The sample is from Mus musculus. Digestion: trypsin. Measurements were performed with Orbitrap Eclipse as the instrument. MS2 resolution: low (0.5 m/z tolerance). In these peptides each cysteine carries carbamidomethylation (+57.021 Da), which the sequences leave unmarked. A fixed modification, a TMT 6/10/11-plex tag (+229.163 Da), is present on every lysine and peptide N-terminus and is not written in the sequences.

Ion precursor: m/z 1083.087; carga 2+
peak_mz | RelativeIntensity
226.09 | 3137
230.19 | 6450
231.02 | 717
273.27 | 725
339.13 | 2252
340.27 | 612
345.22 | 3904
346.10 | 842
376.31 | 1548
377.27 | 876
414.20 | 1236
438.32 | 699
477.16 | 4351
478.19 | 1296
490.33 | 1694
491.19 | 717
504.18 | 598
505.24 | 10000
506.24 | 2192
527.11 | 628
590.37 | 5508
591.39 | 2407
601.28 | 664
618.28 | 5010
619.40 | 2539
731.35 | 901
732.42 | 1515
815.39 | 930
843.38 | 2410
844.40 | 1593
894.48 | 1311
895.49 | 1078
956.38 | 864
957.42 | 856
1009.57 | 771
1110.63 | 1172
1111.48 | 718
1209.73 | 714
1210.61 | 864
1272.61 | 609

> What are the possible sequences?
DCIPQIVTDYLQNK
Match confidence: secure, 99%

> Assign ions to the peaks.
505.24  b2
590.37  a3
618.28  y3 or b3
477.16  a2
345.22  b1
843.38  b5
506.24  b2 M+1
490.33  y2
844.40  b5 M+1
376.31  y1
894.48  y5
1110.63  y7
815.39  a5
731.35  y4
956.38  b6
1009.57  y6
1111.48  y7 M+1
491.19  y2 M+1
1209.73  y8

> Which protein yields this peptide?
Alcohol dehydrogenase 6A (class V) (Adh6a, E9Q5Z6), residues 327 to 340.